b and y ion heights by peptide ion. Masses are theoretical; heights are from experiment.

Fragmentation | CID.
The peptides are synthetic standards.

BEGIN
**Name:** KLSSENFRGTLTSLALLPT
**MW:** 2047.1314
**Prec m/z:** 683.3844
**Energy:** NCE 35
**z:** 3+
#m/z,RelativeIntensity,Ion
859.975,999,b16++
860.467,999,y16++
217.118,546,y2
330.172,102,b6++
330.202,102,y3
803.433,97,b15++
767.915,26,b14++
667.857,18,b12++
617.333,14,b11++
903.983,14,y17++
711.373,12,b13++
443.286,10,y4
514.324,8,y5
627.408,8,y6
659.336,6,b6
960.525,6,y18++
560.791,5,b10++
329.218,4,b3
965.044,4,b18++
481.756,3,b8++
621.874,2,y12++
545.293,2,b5
510.267,2,b9++
815.487,2,y8
928.571,2,y9
714.440,1,y7
752.430,1,y14++
242.186,1,b2
695.409,1,y13++
816.951,1,y15++
1233.659,1,b11
1029.619,1,y10
1534.822,1,b14
1019.527,1,b9
1120.575,1,b10
1334.706,1,b12
416.250,1,b4
END

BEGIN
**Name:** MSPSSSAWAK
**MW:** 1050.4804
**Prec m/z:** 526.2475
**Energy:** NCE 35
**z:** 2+
#m/z,RelativeIntensity,Ion
417.211,999,y8++
833.415,286,y8
834.345,83,b8
219.080,77,b2
920.447,41,y9
460.727,39,y9++
649.330,19,y6
736.362,18,y7
562.298,18,y5
403.165,13,b4
905.382,13,b9
490.197,11,b5
475.266,10,y4
404.229,8,y3
218.150,5,y2
577.229,4,b6
648.266,3,b7
325.169,1,y6++
316.133,1,b3
END

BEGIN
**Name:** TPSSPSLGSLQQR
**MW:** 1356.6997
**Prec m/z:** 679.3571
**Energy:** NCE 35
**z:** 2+
#m/z,RelativeIntensity,Ion
985.543,999,y9
688.374,479,y6
670.341,466,b7
493.275,376,y9++
628.833,283,y12++
1159.607,150,y11
1072.575,143,y10
373.172,133,b4
801.458,129,y7
631.352,124,y5
888.490,122,y8
431.236,93,y3
536.791,86,y10++
544.320,67,y4
580.307,46,y11++
303.178,37,y2
286.140,30,b3
199.108,27,b2
1055.537,26,b11
557.257,25,b6
927.478,19,b10
1183.595,17,b12
727.362,15,b8
814.394,13,b9
470.225,10,b5
401.233,4,y7++
1256.659,2,y12
344.690,2,y6++
END

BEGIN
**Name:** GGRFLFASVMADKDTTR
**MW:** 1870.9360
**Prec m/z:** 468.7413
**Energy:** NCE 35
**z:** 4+
#m/z,RelativeIntensity,Ion
562.274,999,y10++
597.793,504,y11++
375.185,497,y10+++
375.208,497,b7++
339.690,360,b6++
447.887,279,y12+++
398.864,260,y11+++
671.327,255,y12++
518.758,250,y9++
403.704,177,y7++
531.304,175,b5
266.156,119,b5++
678.372,105,b6
418.220,98,b4
418.724,98,b8++
492.241,66,y4
749.409,55,b7
368.185,54,y6++
533.779,51,b10++
377.214,49,y3
460.908,46,b13+++
346.175,43,y9+++
735.363,41,y6
534.605,37,y14+++
620.336,31,y5
310.672,31,y5++
175.119,22,y1
586.638,22,y15+++
806.400,20,y7
499.250,17,b14+++
271.151,16,b3
836.441,11,b8
276.167,10,y2
189.111,9,y3++
935.510,7,b9
605.645,5,y16+++
937.441,4,y8
748.372,4,b14++
798.896,3,b15++
269.472,3,y7+++
801.403,1,y14++
849.419,1,b16++
END

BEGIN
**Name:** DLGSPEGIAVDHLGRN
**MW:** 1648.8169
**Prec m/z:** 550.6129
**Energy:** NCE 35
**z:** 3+
#m/z,RelativeIntensity,Ion
711.353,999,y6
711.360,999,y14++
639.333,565,y12++
373.172,136,b4
229.118,129,b2
682.849,90,y13++
286.140,30,b3
526.286,20,y10++
230.137,14,y4++
441.233,14,y8++
590.807,11,y11++
356.180,7,y6++
346.183,5,y3
298.667,5,y5++
769.373,4,b8
596.286,4,b12++
596.326,4,y5
459.267,4,y4
405.714,4,y7++
497.775,4,y9++
470.225,3,b5
881.459,2,y8
599.267,2,b6
840.410,2,b9
681.338,2,b14++
767.902,2,y15++
656.289,2,b7
810.422,1,y7
289.162,1,y2
1051.564,1,y10
1054.505,1,b11
939.478,1,b10
END

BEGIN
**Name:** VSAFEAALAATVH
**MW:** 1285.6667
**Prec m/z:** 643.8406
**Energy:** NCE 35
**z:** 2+
#m/z,RelativeIntensity,Ion
498.267,999,y5
427.230,858,y4
611.351,642,y6
753.425,640,y8
860.451,580,b9
682.388,570,y7
789.414,531,b8
882.468,480,y9
931.488,312,b10
356.193,299,y3
1029.536,276,y10
676.330,250,b7
534.256,231,b5
605.293,220,b6
1100.573,162,y11
377.216,125,y8++
405.213,87,b4
255.145,76,y2
515.272,72,y10++
594.306,72,y12++
550.790,70,y11++
1131.604,50,b12
258.145,39,b3
1187.605,33,y12
1032.536,28,b11
306.179,27,y6++
187.108,11,b2
END

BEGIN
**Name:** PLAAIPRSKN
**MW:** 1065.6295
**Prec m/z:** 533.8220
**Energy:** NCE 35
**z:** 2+
#m/z,RelativeIntensity,Ion
601.342,999,y5
467.795,600,b9++
466.302,519,b5
856.500,396,y8
353.218,331,b4
504.289,233,y4
211.144,225,b2
282.181,218,b3
428.754,205,y8++
785.463,147,y7
714.426,107,y6
485.296,52,y9++
393.235,52,y7++
934.583,47,b9
301.174,34,y5++
806.488,33,b8
563.355,30,b6
261.156,28,y2
348.188,20,y3
360.232,20,b7++
719.456,10,b7
END

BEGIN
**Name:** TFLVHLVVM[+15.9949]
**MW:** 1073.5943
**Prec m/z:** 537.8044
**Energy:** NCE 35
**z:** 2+
#m/z,RelativeIntensity,Ion
810.487,999,b7
265.122,633,y2
909.556,538,b8
826.486,322,y7
166.053,203,y1
249.123,112,b2
713.401,86,y6
614.333,69,y5
711.419,55,b6
362.207,51,b3
455.281,27,b8++
364.190,26,y3
477.274,25,y4
461.276,25,b4
413.746,25,y7++
598.335,23,b5
487.281,16,y8++
973.554,3,y8
405.747,3,b7++
356.213,3,b6++
357.204,2,y6++
307.670,1,y5++
END

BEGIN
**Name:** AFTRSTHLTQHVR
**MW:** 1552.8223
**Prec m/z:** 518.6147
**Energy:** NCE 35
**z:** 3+
#m/z,RelativeIntensity,Ion
640.353,999,y5
401.204,701,b7++
457.746,588,b8++
801.400,399,b7
668.366,365,y11++
377.222,314,y6++
539.305,295,y4
753.437,284,y6
508.270,230,b9++
411.246,204,y3
690.363,154,b12++
175.119,143,y1
664.341,133,b6
572.299,111,b10++
563.294,99,b5
890.495,85,y7
274.187,65,y2
320.680,60,y5++
496.275,53,y8++
741.900,49,y12++
476.262,28,b4
914.484,25,b8
219.113,21,b2
1143.591,15,b10
270.156,15,y4++
206.127,13,y3++
320.160,10,b3
332.674,9,b6++
1015.532,7,b9
282.150,6,b5++
991.543,3,y8
1078.575,1,y9
END

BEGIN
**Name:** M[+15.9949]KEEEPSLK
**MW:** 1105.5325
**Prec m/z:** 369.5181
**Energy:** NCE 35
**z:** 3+
#m/z,RelativeIntensity,Ion
444.282,999,y4
332.136,675,b5++
222.644,637,y4++
480.256,231,y8++
480.721,231,b8++
347.229,151,y3
663.265,138,b5
534.223,68,b4
147.113,55,y1
260.197,53,y2
267.615,48,b4++
380.663,39,b6++
405.180,35,b3
276.138,33,b2
573.324,30,y5
416.208,25,y7++
287.166,18,y5++
203.094,9,b3++
847.350,3,b7
702.367,2,y6
831.409,1,y7
END

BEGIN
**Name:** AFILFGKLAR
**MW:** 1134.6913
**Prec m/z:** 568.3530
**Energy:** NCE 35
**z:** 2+
#m/z,RelativeIntensity,Ion
691.425,999,y6
544.357,704,y5
804.509,623,y7
459.300,568,y8++
332.197,458,b3
219.113,296,b2
402.758,295,y7++
917.593,166,y8
445.281,151,b4
532.834,144,y9++
359.240,137,y3
487.335,95,y4
346.216,87,y6++
592.349,64,b5
961.587,56,b9
890.550,45,b8
246.156,37,y2
649.371,35,b6
175.119,28,y1
777.466,22,b7
272.682,11,y5++
481.297,10,b9++
389.237,6,b7++
1064.661,2,y9
END